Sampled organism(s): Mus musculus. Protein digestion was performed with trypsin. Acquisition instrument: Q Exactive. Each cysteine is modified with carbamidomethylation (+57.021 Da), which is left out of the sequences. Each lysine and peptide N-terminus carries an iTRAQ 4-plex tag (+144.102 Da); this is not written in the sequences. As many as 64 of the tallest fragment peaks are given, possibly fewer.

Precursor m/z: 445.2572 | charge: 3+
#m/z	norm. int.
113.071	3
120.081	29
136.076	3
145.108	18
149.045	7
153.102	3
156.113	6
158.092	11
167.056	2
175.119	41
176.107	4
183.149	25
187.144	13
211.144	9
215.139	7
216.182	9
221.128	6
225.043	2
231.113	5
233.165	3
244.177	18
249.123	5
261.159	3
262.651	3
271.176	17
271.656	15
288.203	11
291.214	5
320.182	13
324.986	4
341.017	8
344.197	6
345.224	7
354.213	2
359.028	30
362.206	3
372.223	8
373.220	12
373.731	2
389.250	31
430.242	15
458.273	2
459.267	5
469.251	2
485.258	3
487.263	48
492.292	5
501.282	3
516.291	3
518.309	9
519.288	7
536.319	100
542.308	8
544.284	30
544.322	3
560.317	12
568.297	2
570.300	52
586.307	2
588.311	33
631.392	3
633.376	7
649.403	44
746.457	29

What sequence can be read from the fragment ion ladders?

Precursor at m/z 445.2572 and 3+, hence neutral mass 1332.750 Da.

y ladder (C-terminus first), start = water + proton (19.018):
y1 175.119: +156.101 = R
y2 288.203: +113.084 = L/I
y3 389.250: +101.047 = T
y4 536.319: +147.069 = F
y5 649.403: +113.084 = L/I
y6 746.457: +97.054 = P
Remaining mass between the last y ion and MH+: 587.30 = an unread stretch

b series, N-terminal end first, starting from the mass of a proton (1.007):
b1 244.177: +243.170 = V with the terminal +144.10
b2 373.220: +129.043 = E
b3 430.242: +57.022 = G
b4 487.263: +57.021 = G
b5 588.311: +101.048 = T

Match: VEGGTPLFTLR, calculated mass 1332.752 Da. Caveat: nothing in these steps tells L from I.

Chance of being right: 99%
Peak annotations: imm(F) at 120.081, tag ion at 145.108, y1-NH3 at 158.092, y1 at 175.119, internal PL-CO at 183.149, internal TL-CO at 187.144, internal PL at 211.144, internal TL at 215.139, a1 at 216.182, internal FT-CO at 221.128, internal FT-H2O at 231.113, internal LF-CO at 233.165, b1 at 244.177, internal FT at 249.123, internal LF at 261.159, y2-NH3 at 271.176, y2 at 288.203, internal LFT-H2O at 344.197, a2 at 345.224, internal LFT at 362.206, y3-NH3 at 372.223, b2 at 373.220, y6^2+ at 373.731, y3 at 389.250, b3 at 430.242, a4 at 459.267, b4-H2O at 469.251, b4 at 487.263, y4-H2O at 518.309, y4-NH3 at 519.288, y4 at 536.319, a5 at 560.317, b5-H2O at 570.300, b5 at 588.311, y5-H2O at 631.392, y5 at 649.403, y6 at 746.457